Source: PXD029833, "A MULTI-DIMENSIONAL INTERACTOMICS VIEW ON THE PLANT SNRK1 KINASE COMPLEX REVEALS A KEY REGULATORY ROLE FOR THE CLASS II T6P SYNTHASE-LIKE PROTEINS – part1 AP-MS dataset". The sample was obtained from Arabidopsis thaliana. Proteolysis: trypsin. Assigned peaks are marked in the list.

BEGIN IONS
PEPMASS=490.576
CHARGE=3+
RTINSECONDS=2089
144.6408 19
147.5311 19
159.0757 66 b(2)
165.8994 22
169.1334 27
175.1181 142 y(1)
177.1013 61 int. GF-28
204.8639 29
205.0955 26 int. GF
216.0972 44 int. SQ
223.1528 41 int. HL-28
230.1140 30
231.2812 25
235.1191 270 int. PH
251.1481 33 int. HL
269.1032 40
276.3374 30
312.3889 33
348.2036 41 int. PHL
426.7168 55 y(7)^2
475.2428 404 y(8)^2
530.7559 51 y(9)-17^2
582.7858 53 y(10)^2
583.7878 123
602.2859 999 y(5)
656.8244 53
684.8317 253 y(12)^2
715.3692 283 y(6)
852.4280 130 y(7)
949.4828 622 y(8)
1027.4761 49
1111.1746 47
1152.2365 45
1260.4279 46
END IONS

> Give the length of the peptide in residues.
A total of 13 residues.

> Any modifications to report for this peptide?
The answer is no.

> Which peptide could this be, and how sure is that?
TGFSQPHLPNSER
Assignment confidence: high

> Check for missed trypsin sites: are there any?
No site was missed.